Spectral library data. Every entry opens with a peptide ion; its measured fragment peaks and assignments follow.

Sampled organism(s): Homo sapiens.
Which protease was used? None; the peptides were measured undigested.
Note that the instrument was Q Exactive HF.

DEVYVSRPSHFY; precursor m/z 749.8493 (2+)
103.530 : 3%
110.072 : 41% "imm H"
113.831 : 4%
118.476 : 4%
119.661 : 5%
120.081 : 58% "imm F"
129.103 : 34%
130.783 : 6%
130.796 : 15%
130.807 : 29%
130.821 : 17%
136.076 : 19% "imm Y"
146.491 : 5%
181.062 : 4%
182.082 : 8% "y1"
183.150 : 4%
217.082 : 32% "a2"
235.145 : 8% "internal VY-CO"
245.077 : 94% "b2"
263.139 : 6% "internal VY"
267.134 : 5%
269.700 : 5%
294.783 : 5%
322.256 : 5%
329.150 : 20% "y2"
344.146 : 38% "b3"
466.209 : 6% "y3"
474.214 : 6%
507.212 : 8% "b4"
523.245 : 10%
636.355 : 7%
645.316 : 6%
661.917 : 7%
707.631 : 6%
732.387 : 13%
791.928 : 7%
806.400 : 10% "y6"
849.407 : 13% "b7"
893.428 : 57% "y7"
911.774 : 7%
992.494 : 63% "y8"
1155.558 : 100% "y9"
1170.551 : 42% "b10"
1254.615 : 14% "y10"
1266.350 : 8%
1333.897 : 10%
Confidence: near certain, 99%

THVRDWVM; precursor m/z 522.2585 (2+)
74.061 : 13% "a1"
80.292 : 11%
82.173 : 8%
83.100 : 17%
83.702 : 18%
83.708 : 27%
83.715 : 73%
84.045 : 20%
84.081 : 46%
86.097 : 50%
87.437 : 9%
102.056 : 16%
102.065 : 9%
104.053 : 23% "imm M"
105.173 : 11%
106.524 : 10%
110.072 : 27% "imm H"
115.338 : 10%
119.666 : 11%
120.082 : 34%
120.368 : 10%
129.103 : 39%
130.066 : 40%
130.794 : 41%
130.806 : 62%
130.816 : 32%
133.032 : 12%
136.076 : 13%
150.059 : 43% "y1"
159.092 : 24% "imm W"
166.062 : 11%
166.619 : 10%
167.093 : 13%
169.275 : 11%
195.088 : 21%
209.637 : 13%
209.993 : 30%
239.114 : 47% "b2"
539.668 : 16%
604.565 : 19%
609.313 : 42% "b5"
634.359 : 17%
767.402 : 25%
795.391 : 31% "b6"
805.402 : 100% "y6"
Confidence: near certain, 99%